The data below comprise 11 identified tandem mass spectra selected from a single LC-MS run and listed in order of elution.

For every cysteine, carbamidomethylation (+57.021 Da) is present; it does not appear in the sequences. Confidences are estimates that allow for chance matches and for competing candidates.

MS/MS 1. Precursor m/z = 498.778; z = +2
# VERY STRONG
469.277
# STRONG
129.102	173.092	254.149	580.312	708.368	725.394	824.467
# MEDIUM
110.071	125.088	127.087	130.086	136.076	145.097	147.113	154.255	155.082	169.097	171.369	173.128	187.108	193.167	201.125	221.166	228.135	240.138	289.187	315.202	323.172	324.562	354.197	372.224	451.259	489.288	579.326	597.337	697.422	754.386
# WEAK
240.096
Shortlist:
1. ATVQQPGPAK, 99%
Fragment annotation:
| m/z | ion |
|---|---|
| 147.11 | y1 |
| 315.20 | y3 |
| 372.22 | y4 |
| 469.28 | y5 |
| 597.34 | y6 |
| 725.39 | y7 |
| 824.47 | y8 |
| 173.09 | b2 |
| 129.10 | y1-H2O |
| 130.09 | y1-NH3 |
| 201.13 | y2-NH3 |
| 580.31 | y6-NH3 |
| 708.37 | y7-NH3 |
| 155.08 | b2-H2O |
| 254.15 | b3-H2O |
| 145.10 | a2 |
| 169.10 | int PA |
| 228.14 | int VQ |
| 323.17 | int PGPA |

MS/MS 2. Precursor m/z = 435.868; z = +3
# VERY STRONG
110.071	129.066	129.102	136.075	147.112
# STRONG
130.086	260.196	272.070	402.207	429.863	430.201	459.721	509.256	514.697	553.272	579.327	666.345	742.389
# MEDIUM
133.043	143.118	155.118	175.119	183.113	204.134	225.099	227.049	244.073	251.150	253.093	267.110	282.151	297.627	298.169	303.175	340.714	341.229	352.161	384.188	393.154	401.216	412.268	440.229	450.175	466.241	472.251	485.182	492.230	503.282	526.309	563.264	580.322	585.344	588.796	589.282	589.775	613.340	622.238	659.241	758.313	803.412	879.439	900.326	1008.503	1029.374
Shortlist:
1. QCVDHYNEIK, 99%
Fragment annotation:
| m/z | ion |
|---|---|
| 147.11 | y1 |
| 260.20 | y2 |
| 503.28 | y4 |
| 666.35 | y5 |
| 803.41 | y6 |
| 402.21 | y6^2+ |
| 459.72 | y7^2+ |
| 509.26 | y8^2+ |
| 129.10 | y1-H2O |
| 130.09 | y1-NH3 |
| 272.07 | b2-NH3 |
| 485.18 | b4-H2O |
| 622.24 | b5-H2O |
| 393.15 | b6-H2O^2+ |
| 900.33 | b7-NH3 |
| 450.18 | b7-H2O^2+ |
| 1029.37 | b8-NH3 |
| 514.70 | b8-H2O^2+ |
| 429.86 | p-H2O^3+ |
| 430.20 | p-NH3^3+ |
| 225.10 | int DH-CO |
| 253.09 | int DH |
| 352.16 | int VDH |
| 110.07 | Imm-H |
| 133.04 | Imm-C(cam) |
| 136.08 | Imm-Y |

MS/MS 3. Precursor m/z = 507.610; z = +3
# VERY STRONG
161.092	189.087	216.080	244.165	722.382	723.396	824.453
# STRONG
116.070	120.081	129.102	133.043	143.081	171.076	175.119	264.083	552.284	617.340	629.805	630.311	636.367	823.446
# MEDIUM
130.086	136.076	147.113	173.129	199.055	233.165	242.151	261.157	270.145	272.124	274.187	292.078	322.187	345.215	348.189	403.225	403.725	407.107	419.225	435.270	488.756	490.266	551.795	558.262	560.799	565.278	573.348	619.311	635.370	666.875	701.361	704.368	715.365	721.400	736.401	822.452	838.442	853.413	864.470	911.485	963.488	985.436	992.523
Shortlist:
1. STVLQQQYNRVGK, 99%
Fragment annotation:
| m/z | ion |
|---|---|
| 147.11 | y1 |
| 573.35 | y5 |
| 864.47 | y7 |
| 992.52 | y8 |
| 560.80 | y9^2+ |
| 617.34 | y10^2+ |
| 666.88 | y11^2+ |
| 189.09 | b2 |
| 129.10 | y1-H2O |
| 130.09 | y1-NH3 |
| 552.28 | y9-NH3^2+ |
| 171.08 | b2-H2O |
| 270.15 | b3-H2O |
| 161.09 | a2 |
| 136.08 | Imm-Y |

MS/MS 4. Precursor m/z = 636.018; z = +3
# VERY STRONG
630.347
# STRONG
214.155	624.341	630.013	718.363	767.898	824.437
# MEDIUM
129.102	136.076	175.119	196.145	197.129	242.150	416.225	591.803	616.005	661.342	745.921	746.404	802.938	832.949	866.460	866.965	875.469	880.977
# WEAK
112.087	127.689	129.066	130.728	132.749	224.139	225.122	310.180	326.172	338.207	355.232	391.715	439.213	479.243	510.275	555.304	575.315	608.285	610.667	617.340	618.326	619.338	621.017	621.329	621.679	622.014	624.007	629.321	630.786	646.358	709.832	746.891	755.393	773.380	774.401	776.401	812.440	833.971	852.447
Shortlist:
1. QILVNRYYGNIRPSGR, 90%
Fragment annotation:
| m/z | ion |
|---|---|
| 175.12 | y1 |
| 416.23 | y4 |
| 510.28 | y9^2+ |
| 591.80 | y10^2+ |
| 776.40 | y13^2+ |
| 832.95 | y14^2+ |
| 242.15 | b2 |
| 355.23 | b3 |
| 745.92 | b12^2+ |
| 866.46 | b15^2+ |
| 555.30 | y5-NH3 |
| 391.72 | y7-NH3^2+ |
| 661.34 | y11-NH3^2+ |
| 718.36 | y12-NH3^2+ |
| 767.90 | y13-NH3^2+ |
| 824.44 | y14-NH3^2+ |
| 880.98 | y15-NH3^2+ |
| 224.14 | b2-H2O |
| 225.12 | b2-NH3 |
| 338.21 | b3-NH3 |
| 214.16 | a2 |
| 630.01 | p-H2O^3+ |
| 630.35 | p-NH3^3+ |
| 112.09 | Imm-R-NH3 |
| 136.08 | Imm-Y |
| 866.97 | b15^2+ isotope |

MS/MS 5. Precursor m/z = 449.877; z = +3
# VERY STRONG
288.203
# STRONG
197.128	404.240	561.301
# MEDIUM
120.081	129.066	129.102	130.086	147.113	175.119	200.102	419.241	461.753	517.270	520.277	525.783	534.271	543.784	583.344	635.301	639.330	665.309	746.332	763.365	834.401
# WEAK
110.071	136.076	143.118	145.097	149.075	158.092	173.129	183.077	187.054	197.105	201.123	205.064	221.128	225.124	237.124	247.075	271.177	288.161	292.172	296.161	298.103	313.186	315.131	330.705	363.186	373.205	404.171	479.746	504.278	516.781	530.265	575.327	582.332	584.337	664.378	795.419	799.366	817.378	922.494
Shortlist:
1. QCTYMDRVFK, 99%
Fragment annotation:
| m/z | ion |
|---|---|
| 147.11 | y1 |
| 197.13 | y3^2+ |
| 664.38 | y5 |
| 795.42 | y6 |
| 479.75 | y7^2+ |
| 530.27 | y8^2+ |
| 129.10 | y1-H2O |
| 130.09 | y1-NH3 |
| 120.08 | Imm-F |
| 136.08 | Imm-Y |

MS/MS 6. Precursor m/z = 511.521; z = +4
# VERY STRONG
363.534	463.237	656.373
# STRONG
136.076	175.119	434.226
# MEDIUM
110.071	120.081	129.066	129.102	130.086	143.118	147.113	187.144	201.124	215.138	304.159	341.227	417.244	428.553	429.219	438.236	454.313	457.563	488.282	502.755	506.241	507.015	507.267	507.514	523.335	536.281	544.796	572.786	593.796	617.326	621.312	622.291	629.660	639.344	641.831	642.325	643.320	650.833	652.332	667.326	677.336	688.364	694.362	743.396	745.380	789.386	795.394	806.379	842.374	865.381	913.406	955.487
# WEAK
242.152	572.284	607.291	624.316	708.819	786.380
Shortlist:
1. RLALSDSPDGRPGGFWRR, 90%
Fragment annotation:
| m/z | ion |
|---|---|
| 175.12 | y1 |
| 438.24 | y7^2+ |
| 544.80 | y9^2+ |
| 363.53 | y9^3+ |
| 650.83 | y11^2+ |
| 434.23 | y11^3+ |
| 694.36 | y12^2+ |
| 463.24 | y12^3+ |
| 795.39 | y14^2+ |
| 629.66 | y17^3+ |
| 341.23 | b3 |
| 454.31 | b4 |
| 656.37 | b6 |
| 743.40 | b7 |
| 955.49 | b9 |
| 536.28 | y9-NH3^2+ |
| 593.80 | y10-NH3^2+ |
| 641.83 | y11-H2O^2+ |
| 642.33 | y11-NH3^2+ |
| 786.38 | y14-H2O^2+ |
| 523.34 | b5-H2O |
| 639.34 | b6-NH3 |
| 507.02 | p-H2O^4+ |
| 507.27 | p-NH3^4+ |
| 201.12 | int LS |
| 120.08 | Imm-F |
| 507.51 | p-NH3^4+ isotope |

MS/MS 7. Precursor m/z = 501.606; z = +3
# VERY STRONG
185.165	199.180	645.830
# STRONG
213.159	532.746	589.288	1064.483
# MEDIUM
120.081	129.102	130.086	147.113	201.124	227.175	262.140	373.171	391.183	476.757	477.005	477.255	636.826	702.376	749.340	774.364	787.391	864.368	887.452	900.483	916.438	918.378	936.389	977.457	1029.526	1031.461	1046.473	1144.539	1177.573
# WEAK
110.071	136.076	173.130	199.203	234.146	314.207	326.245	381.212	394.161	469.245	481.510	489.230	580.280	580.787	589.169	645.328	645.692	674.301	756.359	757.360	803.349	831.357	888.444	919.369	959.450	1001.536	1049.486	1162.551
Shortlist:
1. VIILSLDRSDEDK, 99%
Fragment annotation:
| m/z | ion |
|---|---|
| 147.11 | y1 |
| 262.14 | y2 |
| 391.18 | y3 |
| 749.34 | y6 |
| 864.37 | y7 |
| 977.46 | y8 |
| 489.23 | y8^2+ |
| 1064.48 | y9 |
| 532.75 | y9^2+ |
| 1177.57 | y10 |
| 589.29 | y10^2+ |
| 645.83 | y11^2+ |
| 702.38 | y12^2+ |
| 213.16 | b2 |
| 326.25 | b3 |
| 129.10 | y1-H2O |
| 130.09 | y1-NH3 |
| 373.17 | y3-H2O |
| 959.45 | y8-H2O |
| 1046.47 | y9-H2O |
| 580.28 | y10-H2O^2+ |
| 636.83 | y11-H2O^2+ |
| 185.17 | a2 |
| 173.13 | int LS-CO |
| 199.18 | int II-CO |
| 201.12 | int LS |
| 227.18 | int II |
| 314.21 | int ILS |
| 580.79 | y10-H2O^2+ isotope |

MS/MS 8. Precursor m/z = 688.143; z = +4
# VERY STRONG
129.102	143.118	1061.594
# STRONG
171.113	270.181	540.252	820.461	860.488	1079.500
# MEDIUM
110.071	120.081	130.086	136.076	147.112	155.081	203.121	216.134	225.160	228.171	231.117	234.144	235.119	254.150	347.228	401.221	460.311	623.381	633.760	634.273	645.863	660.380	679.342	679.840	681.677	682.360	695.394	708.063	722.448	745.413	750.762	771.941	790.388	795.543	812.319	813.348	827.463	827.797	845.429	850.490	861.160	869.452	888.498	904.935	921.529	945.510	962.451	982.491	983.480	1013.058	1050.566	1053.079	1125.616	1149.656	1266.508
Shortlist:
1. GLVMVKPGSIQPHQKVEAQVYILSK, 99%
Fragment annotation:
| m/z | ion |
|---|---|
| 147.11 | y1 |
| 234.14 | y2 |
| 347.23 | y3 |
| 460.31 | y4 |
| 623.38 | y5 |
| 722.45 | y6 |
| 850.49 | y7 |
| 921.53 | y8 |
| 1050.57 | y9 |
| 1149.66 | y10 |
| 771.94 | y13^2+ |
| 820.46 | y14^2+ |
| 1013.06 | y18^2+ |
| 1061.59 | y19^2+ |
| 708.06 | y19^3+ |
| 1125.62 | y20^2+ |
| 750.76 | y20^3+ |
| 827.46 | y22^3+ |
| 860.49 | y23^3+ |
| 171.11 | b2 |
| 270.18 | b3 |
| 401.22 | b4 |
| 129.10 | y1-H2O |
| 130.09 | y1-NH3 |
| 216.13 | y2-H2O |
| 1053.08 | y19-NH3^2+ |
| 143.12 | a2 |
| 155.08 | int PG |
| 203.12 | int VM-CO |
| 228.17 | int VK |
| 231.12 | int VM |
| 235.12 | int PH |
| 110.07 | Imm-H |
| 136.08 | Imm-Y |
| 827.80 | y22^3+ isotope |

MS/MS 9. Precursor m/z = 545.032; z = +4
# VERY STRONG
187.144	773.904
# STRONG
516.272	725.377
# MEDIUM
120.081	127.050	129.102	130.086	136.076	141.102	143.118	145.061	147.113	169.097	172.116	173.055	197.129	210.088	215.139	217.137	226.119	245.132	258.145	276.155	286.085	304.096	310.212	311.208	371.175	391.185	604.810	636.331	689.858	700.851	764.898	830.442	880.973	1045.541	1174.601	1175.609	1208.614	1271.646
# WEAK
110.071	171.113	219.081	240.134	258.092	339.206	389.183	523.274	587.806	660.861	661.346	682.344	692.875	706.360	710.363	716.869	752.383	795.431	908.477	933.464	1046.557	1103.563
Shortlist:
1. GDMITLPAGIYHRFTLDEK, 99%
Fragment annotation:
| m/z | ion |
|---|---|
| 147.11 | y1 |
| 276.16 | y2 |
| 391.19 | y3 |
| 752.38 | y6 |
| 908.48 | y7 |
| 1045.54 | y8 |
| 523.27 | y8^2+ |
| 1208.61 | y9 |
| 604.81 | y9^2+ |
| 661.35 | y10^2+ |
| 689.86 | y11^2+ |
| 725.38 | y12^2+ |
| 773.90 | y13^2+ |
| 516.27 | y13^3+ |
| 830.44 | y14^2+ |
| 880.97 | y15^2+ |
| 173.06 | b2 |
| 304.10 | b3 |
| 129.10 | y1-H2O |
| 130.09 | y1-NH3 |
| 258.15 | y2-H2O |
| 716.87 | y12-NH3^2+ |
| 764.90 | y13-H2O^2+ |
| 286.09 | b3-H2O |
| 145.06 | a2 |
| 141.10 | int PA-CO |
| 143.12 | int GI-CO |
| 169.10 | int PA |
| 171.11 | int GI |
| 187.14 | int IT-CO |
| 197.13 | int IT-H2O |
| 215.14 | int IT |
| 217.14 | int MI-CO |
| 226.12 | int PAG |
| 245.13 | int MI |
| 110.07 | Imm-H |
| 120.08 | Imm-F |
| 136.08 | Imm-Y |

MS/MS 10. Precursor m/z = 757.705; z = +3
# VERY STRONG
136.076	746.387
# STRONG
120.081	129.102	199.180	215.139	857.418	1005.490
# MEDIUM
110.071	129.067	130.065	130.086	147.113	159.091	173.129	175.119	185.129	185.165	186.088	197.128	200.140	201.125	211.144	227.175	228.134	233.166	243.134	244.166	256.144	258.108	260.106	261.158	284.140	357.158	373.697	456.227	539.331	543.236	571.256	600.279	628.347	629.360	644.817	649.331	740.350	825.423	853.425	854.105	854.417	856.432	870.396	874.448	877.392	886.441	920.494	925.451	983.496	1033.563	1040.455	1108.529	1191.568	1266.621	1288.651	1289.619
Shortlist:
1. LLPMQVDGEPWMQPQCTIK, 90%
Fragment annotation:
| m/z | ion |
|---|---|
| 147.11 | y1 |
| 649.33 | y5 |
| 746.39 | y6 |
| 373.70 | y6^2+ |
| 874.45 | y7 |
| 1005.49 | y8 |
| 1191.57 | y9 |
| 644.82 | y10^2+ |
| 227.18 | b2 |
| 983.50 | b9 |
| 1266.62 | b11 |
| 129.10 | y1-H2O |
| 130.09 | y1-NH3 |
| 856.43 | y7-H2O |
| 857.42 | y7-NH3 |
| 199.18 | a2 |
| 357.16 | int PMQ |
| 456.23 | int PMQV |
| 543.24 | int PWMQ |
| 571.26 | int PMQVD |
| 600.28 | int PQCTI |
| 159.09 | Imm-W |

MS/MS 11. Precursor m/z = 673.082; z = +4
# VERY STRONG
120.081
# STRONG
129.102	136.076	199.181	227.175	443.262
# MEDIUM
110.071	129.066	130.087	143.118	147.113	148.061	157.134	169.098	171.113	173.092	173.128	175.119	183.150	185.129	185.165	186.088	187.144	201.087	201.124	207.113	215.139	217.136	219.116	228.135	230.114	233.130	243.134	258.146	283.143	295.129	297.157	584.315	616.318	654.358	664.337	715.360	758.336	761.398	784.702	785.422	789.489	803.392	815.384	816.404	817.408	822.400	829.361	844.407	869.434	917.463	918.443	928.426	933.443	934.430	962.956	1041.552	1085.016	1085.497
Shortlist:
1. RAAGEVMEPANLLAEEKDEDLLFE, 90%
Fragment annotation:
| m/z | ion |
|---|---|
| 148.06 | y1 |
| 295.13 | y2 |
| 584.32 | b6 |
| 715.36 | b7 |
| 844.41 | b8 |
| 1085.02 | b20^2+ |
| 816.40 | a8 |
| 120.08 | Imm-F |

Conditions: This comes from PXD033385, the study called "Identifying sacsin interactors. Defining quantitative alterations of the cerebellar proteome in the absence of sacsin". The study covers Homo sapiens and Mus musculus. Mouse cerebellum lysed in 8 M urea, in-solution trypsin digestion, label-free nLC-ESI-MS/MS on Orbitrap Exploris 480; sacsin immunoprecipitation eluates from differentiated SH-SY5Y cells analysed on Q Exactive HF. The sample: strain: C57BL/6; material: cerebellum; genotype: wild type; extract: whole tissue lysate (8 M urea); method: Orbitrap Exploris 480. Peptides were produced with trypsin as the protease. Fragmentation | HCD.